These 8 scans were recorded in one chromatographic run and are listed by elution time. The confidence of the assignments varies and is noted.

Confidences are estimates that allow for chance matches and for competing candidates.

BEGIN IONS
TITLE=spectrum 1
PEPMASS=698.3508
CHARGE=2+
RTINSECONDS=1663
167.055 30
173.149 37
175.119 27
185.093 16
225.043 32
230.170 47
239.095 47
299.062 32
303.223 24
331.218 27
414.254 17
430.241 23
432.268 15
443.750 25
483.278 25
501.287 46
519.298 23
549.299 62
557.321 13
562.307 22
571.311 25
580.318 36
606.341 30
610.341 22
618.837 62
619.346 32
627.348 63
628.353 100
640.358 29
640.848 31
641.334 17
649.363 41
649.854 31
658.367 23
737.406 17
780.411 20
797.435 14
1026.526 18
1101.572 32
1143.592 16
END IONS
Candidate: (+229.16)-TTS(+79.97)PGGRPSAR [98%]
Molecular formula: C51[13C]4H96N18[15N]O21P
Precursor mass error: +0.0 ppm
Explained intensity: 26%
Backbone bonds with an ion: 5 of 10
Assigned peaks: y1 = 175.119 | tag ion = 230.170 | a1 = 303.223 | b1 = 331.218 | b2-H2O = 414.254 | y4 = 430.241 | b2 = 432.268 | b3-H3PO4 = 501.287 | b10-H3PO4++ = 562.307 | precursor-H3PO4++ = 649.363 | y8-NH3 = 780.411 | y8 = 797.435

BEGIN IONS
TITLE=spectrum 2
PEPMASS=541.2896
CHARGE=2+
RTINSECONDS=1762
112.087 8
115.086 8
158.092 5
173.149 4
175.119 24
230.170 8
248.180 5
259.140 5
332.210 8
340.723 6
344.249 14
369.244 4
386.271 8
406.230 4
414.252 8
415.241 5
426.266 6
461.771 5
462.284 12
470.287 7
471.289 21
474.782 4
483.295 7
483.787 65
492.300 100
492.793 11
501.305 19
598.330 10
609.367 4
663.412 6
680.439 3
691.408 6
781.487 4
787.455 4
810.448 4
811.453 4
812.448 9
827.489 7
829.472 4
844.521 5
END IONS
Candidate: (+229.16)-RGPS(+79.97)VTR [90%]
Molecular formula: C39[13C]4H78N14[15N]O15P
Precursor mass error: +0.2 ppm
Explained intensity: 40%
Backbone bonds with an ion: 2 of 6
Assigned peaks: imm. R-NH3 = 112.087 | y1-NH3 = 158.092 | y1 = 175.119 | tag ion = 230.170 | y2-NH3 = 259.140 | b1 = 386.271 | b2-NH3 = 426.266 | precursor-H3PO4++ = 492.300 | y6-H3PO4 = 598.330 | b4-H3PO4 = 609.367

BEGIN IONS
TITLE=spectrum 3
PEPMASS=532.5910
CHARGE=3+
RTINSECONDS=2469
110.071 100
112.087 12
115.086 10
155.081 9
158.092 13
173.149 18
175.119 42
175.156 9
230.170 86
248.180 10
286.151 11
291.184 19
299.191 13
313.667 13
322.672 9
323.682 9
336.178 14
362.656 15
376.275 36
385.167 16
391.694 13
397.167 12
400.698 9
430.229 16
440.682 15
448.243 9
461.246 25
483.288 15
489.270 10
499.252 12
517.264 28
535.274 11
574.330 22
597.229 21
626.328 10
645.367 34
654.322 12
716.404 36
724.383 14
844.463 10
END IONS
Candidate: (+229.16)-S(+79.97)MSHQAAIASQR [95%]
Molecular formula: C59[13C]4H108N20[15N]O23PS
Precursor mass error: +1.4 ppm
Explained intensity: 64%
Backbone bonds with an ion: 7 of 11
Assigned peaks: imm. H = 110.071 | imm. R-NH3 = 112.087 | y1-NH3 = 158.092 | y1 = 175.119 | tag ion = 230.170 | y2-NH3 = 286.151 | b5-H3PO4++ = 391.694 | b1 = 397.167 | b2-H3PO4 = 430.229 | b5++ = 440.682 | y4 = 461.246 | b3-H3PO4 = 517.264 | y5 = 574.330 | b3-H2O = 597.229 | y6 = 645.367 | b4-H3PO4 = 654.322 | y7 = 716.404 | y8 = 844.463

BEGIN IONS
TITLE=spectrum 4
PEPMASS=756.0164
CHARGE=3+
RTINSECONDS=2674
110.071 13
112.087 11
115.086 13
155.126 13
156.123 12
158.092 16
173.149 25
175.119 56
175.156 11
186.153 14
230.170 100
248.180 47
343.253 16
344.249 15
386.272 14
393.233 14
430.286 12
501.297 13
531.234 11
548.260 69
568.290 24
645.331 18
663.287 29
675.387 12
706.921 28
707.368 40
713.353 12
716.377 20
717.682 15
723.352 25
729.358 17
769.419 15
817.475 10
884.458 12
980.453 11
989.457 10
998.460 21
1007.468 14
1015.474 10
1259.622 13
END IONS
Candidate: (+229.16)-RDNS(+79.97)SFDK(+229.16)DDNQMR [45%] or (+229.16)-RDNSS(+79.97)FDK(+229.16)DDNQMR [40%]
Assigned peaks for the leading candidate: imm. R-NH3 = 112.087 | y1-NH3 = 158.092 | y1 = 175.119 | tag ion = 230.170 | b1 = 386.272 | b2 = 501.297 | y4-NH3 = 531.234 | y4 = 548.260 | y7++ = 568.290 | y5 = 663.287 | precursor-H3PO4+++ = 723.352

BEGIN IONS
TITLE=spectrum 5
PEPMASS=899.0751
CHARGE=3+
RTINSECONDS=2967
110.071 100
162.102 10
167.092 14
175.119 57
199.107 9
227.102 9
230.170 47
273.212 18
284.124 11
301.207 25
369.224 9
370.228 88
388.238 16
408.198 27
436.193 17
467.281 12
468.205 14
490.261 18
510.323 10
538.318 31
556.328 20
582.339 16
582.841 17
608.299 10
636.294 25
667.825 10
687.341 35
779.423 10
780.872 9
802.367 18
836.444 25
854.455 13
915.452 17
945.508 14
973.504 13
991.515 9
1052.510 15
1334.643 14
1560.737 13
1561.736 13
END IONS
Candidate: (+229.16)-AS(+79.97)PAPGSGHPEGPGAHLDM(+15.99)NSLDR [85%] or other [15%]
Molecular formula: C106[13C]4H173N33[15N]O41PS
Precursor mass error: -1.0 ppm
Explained intensity: 77%
Backbone bonds with an ion: 5 of 23
Assigned peaks: imm. H = 110.071 | y1 = 175.119 | PE-CO internal = 199.107 | PE internal = 227.102 | tag ion = 230.170 | a1 = 273.212 | PEG internal = 284.124 | b1 = 301.207 | b2-H3PO4 = 370.228 | PGSGH internal = 436.193 | b3-H3PO4 = 467.281 | b2 = 468.205 | y4 = 490.261 | b4-H3PO4 = 538.318 | a4 = 608.299 | b4 = 636.294 | y6-CH4SO = 687.341 | b7-H3PO4 = 779.423 | y7-CH4SO = 802.367 | b8-H3PO4 = 836.444 | y8-CH4SO = 915.452 | b9-H3PO4 = 973.504 | y9-CH4SO = 1052.510 | y13-CH4SO = 1334.643 | y15-CH4SO = 1560.737 | y15-CH4SO isotope = 1561.736

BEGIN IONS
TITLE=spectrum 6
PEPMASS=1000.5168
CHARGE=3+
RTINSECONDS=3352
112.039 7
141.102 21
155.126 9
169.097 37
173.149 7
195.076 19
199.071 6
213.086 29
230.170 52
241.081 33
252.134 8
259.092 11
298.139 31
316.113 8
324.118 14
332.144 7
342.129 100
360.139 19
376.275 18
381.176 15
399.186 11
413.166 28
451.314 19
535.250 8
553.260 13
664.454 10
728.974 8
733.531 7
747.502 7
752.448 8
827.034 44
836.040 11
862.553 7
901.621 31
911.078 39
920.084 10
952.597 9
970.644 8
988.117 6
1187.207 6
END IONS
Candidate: (+42.01)-SETAPAETAT(+79.97)PAPVEK(+229.16)S(+79.97)PAK(+229.16)K(+229.16) [75%] or (+42.01)-SETAPAET(+79.97)ATPAPVEK(+229.16)S(+79.97)PAK(+229.16)K(+229.16) [25%]
Assigned peaks for the leading candidate: AP-CO internal = 141.102 | AP internal = 169.097 | tag ion = 230.170 | b2-H2O = 241.081 | b2 = 259.092 | PAE internal = 298.139 | a3 = 332.144 | b3-H2O = 342.129 | b3 = 360.139 | y1 = 376.275 | ETAP internal = 399.186 | b4-H2O = 413.166 | y4++ = 451.314 | y6-H3PO4++ = 664.454 | y7-H3PO4++ = 728.974 | y2 = 733.531 | y9-H3PO4++ = 827.034 | y10-H3PO4++ = 862.553 | y4 = 901.621 | y11-H3PO4++ = 911.078 | y5-H3PO4 = 970.644

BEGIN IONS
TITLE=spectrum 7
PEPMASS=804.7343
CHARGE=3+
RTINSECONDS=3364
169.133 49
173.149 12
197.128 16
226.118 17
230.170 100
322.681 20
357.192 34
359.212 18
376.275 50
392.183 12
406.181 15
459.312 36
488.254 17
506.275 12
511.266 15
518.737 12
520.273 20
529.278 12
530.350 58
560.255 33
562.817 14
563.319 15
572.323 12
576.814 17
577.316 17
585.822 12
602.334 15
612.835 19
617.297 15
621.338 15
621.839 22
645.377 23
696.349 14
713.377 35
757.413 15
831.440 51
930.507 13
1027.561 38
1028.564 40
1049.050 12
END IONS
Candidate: (+229.16)-EERS(+79.97)PQTLAPVGEDAM(+15.99)K(+229.16) [99%]
Molecular formula: C93[13C]8H169N24[15N]2O37PS
Precursor mass error: +0.1 ppm
Explained intensity: 67%
Backbone bonds with an ion: 6 of 16
Assigned peaks: tag ion = 230.170 | b3++ = 322.681 | b4-H3PO4++ = 357.192 | b1 = 359.212 | y1 = 376.275 | b4++ = 406.181 | y2-CH4SO = 459.312 | b2 = 488.254 | b6++ = 518.737 | b7-H3PO4++ = 520.273 | y3-CH4SO = 530.350 | b7-H2O++ = 560.255 | b8-H3PO4++ = 576.814 | y3-NH3 = 577.316 | y4-CH4SO = 645.377 | b4-H3PO4 = 713.377 | y6-CH4SO = 831.440 | y7-CH4SO = 930.507 | y8-CH4SO = 1027.561 | y8-CH4SO isotope = 1028.564

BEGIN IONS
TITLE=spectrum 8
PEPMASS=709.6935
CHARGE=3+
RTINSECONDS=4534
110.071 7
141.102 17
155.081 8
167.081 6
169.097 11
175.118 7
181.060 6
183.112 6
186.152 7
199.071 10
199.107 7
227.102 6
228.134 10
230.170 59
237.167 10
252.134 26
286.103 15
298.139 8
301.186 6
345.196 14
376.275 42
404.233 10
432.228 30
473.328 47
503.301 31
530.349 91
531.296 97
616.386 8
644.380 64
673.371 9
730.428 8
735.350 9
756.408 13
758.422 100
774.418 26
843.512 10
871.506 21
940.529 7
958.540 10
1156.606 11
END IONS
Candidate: (+229.16)-DSVINLSES(+79.97)VEDGPK(+229.16) [90%] or (+229.16)-DSVINLS(+79.97)ESVEDGPK(+229.16) [10%]
Molecular formula: C82[13C]8H150N19[15N]2O35P
Precursor mass error: +1.7 ppm
Explained intensity: 82%
Backbone bonds with an ion: 11 of 14
Assigned peaks for the leading candidate: GP internal = 155.081 | IN internal = 228.134 | tag ion = 230.170 | y2++ = 237.167 | b1 = 345.196 | y1 = 376.275 | a2 = 404.233 | b2 = 432.228 | y2 = 473.328 | a3 = 503.301 | y3 = 530.349 | b3 = 531.296 | a4 = 616.386 | b4 = 644.380 | a5 = 730.428 | y5-H2O = 756.408 | b5 = 758.422 | y5 = 774.418 | a6 = 843.512 | b6 = 871.506 | b7-H2O = 940.529 | b7 = 958.540 | b9-H3PO4 = 1156.606

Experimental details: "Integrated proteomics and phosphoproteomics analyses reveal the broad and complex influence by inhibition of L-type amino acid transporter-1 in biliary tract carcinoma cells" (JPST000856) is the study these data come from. The sample derives from Homo sapiens. Recorded for this sample: strain: HuCCT1; material: biliary tract cancer cells; extract: IMAC phosphopeptide enrichment. Protein cleavage by trypsin. Run on Q Exactive.